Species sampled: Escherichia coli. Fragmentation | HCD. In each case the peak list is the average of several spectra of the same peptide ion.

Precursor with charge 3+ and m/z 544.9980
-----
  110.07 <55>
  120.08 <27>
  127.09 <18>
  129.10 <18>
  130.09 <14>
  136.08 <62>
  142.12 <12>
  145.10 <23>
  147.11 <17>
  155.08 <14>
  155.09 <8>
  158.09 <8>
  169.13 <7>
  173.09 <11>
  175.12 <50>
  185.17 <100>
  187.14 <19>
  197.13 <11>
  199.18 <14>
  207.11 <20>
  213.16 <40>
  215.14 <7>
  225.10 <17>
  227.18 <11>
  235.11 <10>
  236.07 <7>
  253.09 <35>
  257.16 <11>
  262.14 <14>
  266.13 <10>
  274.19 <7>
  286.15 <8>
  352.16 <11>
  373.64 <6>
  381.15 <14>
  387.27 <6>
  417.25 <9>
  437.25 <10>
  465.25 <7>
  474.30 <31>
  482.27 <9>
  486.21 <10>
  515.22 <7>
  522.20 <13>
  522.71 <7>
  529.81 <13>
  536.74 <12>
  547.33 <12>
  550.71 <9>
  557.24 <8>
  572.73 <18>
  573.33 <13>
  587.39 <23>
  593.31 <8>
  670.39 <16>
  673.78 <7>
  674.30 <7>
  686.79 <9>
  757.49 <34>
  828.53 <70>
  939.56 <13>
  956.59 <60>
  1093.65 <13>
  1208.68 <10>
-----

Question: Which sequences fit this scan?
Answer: VLLVDHQAGLLSLVR
Probability: 0.99

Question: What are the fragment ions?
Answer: 175.12 (y1), 274.19 (y2), 387.27 (y3), 474.30 (y4), 587.39 (y5), 757.49 (y7), 828.53 (y8), 956.59 (y9), 1093.65 (y10), 547.33 (y10++), 1208.68 (y11), 213.16 (b2), 158.09 (y1-NH3), 257.16 (y2-NH3), 939.56 (y9-NH3), 185.17 (a2), 199.18 (internal-LL-CO), 225.10 (internal-DH-CO), 227.18 (internal-LL), 253.09 (internal-DH), 266.13 (internal-HQ), 352.16 (internal-VDH), 381.15 (internal-DHQ), 465.25 (internal-LVDH), 110.07 (imm. H)

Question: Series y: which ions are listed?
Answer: y1, y2, y3, y4, y5, y7, y8, y9, y10 and y11.

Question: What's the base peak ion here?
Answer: Ion a2 is the peak at m/z 185.17: the first 2 residues (VL), charge 1+, minus CO.